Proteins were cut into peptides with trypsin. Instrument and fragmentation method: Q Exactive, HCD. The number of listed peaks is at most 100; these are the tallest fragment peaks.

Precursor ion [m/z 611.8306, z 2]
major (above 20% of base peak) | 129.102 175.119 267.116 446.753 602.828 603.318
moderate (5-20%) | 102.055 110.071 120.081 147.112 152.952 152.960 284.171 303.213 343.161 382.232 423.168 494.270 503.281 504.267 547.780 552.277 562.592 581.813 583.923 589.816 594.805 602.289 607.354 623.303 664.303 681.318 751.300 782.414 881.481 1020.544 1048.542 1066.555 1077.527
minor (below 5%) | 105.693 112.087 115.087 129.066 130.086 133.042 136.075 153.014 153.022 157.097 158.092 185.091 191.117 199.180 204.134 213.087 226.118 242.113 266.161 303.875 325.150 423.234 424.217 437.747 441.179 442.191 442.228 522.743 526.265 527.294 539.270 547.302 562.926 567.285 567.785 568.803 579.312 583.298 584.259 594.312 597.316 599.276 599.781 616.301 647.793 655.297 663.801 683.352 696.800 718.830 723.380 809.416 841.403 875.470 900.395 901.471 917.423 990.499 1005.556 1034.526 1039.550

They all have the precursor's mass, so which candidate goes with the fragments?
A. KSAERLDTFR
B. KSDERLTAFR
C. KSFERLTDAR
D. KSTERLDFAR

KSDERLTAFR, labeled B. The matched b and y ions number 6 for A, 10 for B, 4 for C and 4 for D.

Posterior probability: 0.99
Peak assignments:
m/z 102.055: imm(E)
m/z 112.087: imm(R-NH3)
m/z 120.081: imm(F)
m/z 158.092: y1-NH3+
m/z 175.119: y1+
m/z 382.232: y6++
m/z 437.747: y7-H2O++
m/z 442.191: b4-H2O+
m/z 442.228: b8-H2O++
m/z 446.753: y7++
m/z 494.270: y4+
m/z 504.267: y8++
m/z 539.270: y9-NH3++
m/z 547.780: y9++
m/z 599.276: b5-NH3+
m/z 602.828: parent-H2O++
m/z 603.318: parent-NH3++
m/z 607.354: y5+
m/z 616.301: b5+
m/z 875.470: y7-NH3+
m/z 901.471: b8+
m/z 990.499: y8-NH3+
m/z 1020.544: a9+
m/z 1048.542: b9+
m/z 1077.527: y9-NH3+